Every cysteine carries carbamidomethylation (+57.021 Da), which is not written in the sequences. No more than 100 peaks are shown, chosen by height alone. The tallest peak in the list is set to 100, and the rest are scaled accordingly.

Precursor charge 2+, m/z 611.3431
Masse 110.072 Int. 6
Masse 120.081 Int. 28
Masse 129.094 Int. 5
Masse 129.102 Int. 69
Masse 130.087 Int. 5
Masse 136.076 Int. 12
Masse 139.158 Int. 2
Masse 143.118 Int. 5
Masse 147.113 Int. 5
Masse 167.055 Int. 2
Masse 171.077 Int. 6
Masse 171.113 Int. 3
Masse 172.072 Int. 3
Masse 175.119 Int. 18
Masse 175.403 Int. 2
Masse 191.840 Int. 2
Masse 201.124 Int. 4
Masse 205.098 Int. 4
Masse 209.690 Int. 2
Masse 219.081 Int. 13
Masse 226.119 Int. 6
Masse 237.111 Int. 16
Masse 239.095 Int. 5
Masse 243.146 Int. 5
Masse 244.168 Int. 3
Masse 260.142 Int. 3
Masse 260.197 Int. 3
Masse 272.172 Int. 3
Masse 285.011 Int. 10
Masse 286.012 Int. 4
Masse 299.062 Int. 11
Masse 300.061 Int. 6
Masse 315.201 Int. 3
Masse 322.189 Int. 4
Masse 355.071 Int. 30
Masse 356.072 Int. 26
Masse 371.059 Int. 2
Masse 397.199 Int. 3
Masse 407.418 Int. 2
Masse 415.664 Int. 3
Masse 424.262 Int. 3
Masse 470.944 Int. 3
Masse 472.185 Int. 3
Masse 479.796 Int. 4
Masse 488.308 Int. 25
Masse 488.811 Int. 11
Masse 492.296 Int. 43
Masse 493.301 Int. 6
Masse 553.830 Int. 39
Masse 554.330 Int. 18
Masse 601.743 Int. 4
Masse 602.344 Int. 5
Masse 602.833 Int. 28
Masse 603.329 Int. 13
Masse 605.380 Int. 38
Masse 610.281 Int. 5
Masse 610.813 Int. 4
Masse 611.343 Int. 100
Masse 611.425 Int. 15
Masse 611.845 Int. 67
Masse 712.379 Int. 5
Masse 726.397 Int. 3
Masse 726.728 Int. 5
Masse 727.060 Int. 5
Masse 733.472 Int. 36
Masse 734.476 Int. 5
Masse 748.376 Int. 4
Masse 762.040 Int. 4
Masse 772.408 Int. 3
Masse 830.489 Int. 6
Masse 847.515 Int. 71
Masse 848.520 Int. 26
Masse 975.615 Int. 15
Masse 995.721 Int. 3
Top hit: DMKNKLGIFR
Assignment confidence: 0.99
Calculated monoisotopic mass: 1220.6700 Da
Explained intensity: 66%
Bonds covered: 8 of 9
Species: Homo sapiens
Order not fixed by the main ion series: G7-I8
Peak assignments:
| m/z | ion |
|---|---|
| 120.081 | Imm-F |
| 143.118 | internal-LG-28 |
| 171.113 | internal-LG |
| 175.119 | y1 |
| 219.081 | a2 |
| 243.146 | internal-KN |
| 260.142 | internal-MK |
| 322.189 | y2 |
| 424.262 | y7(2+) |
| 472.185 | b4-17 |
| 479.796 | y8-17(2+) |
| 488.308 | y8(2+) |
| 488.811 | y8(2+) iso1 |
| 492.296 | y4 |
| 493.301 | y4 iso1 |
| 553.830 | y9(2+) |
| 554.330 | y9(2+) iso1 |
| 602.344 | prec-18(2+) |
| 602.833 | prec-17(2+) |
| 603.329 | prec-17(2+) iso1 |
| 605.380 | y5 |
| 611.343 | prec(2+) |
| 611.845 | prec(2+) iso1 |
| 712.379 | b6-18 |
| 733.472 | y6 |
| 734.476 | y6 iso1 |
| 830.489 | y7-17 |
| 847.515 | y7 |
| 848.520 | y7 iso1 |
| 975.615 | y8 |

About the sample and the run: Sample organism: Homo sapiens. Digestion was done with trypsin. Fragmentation by HCD.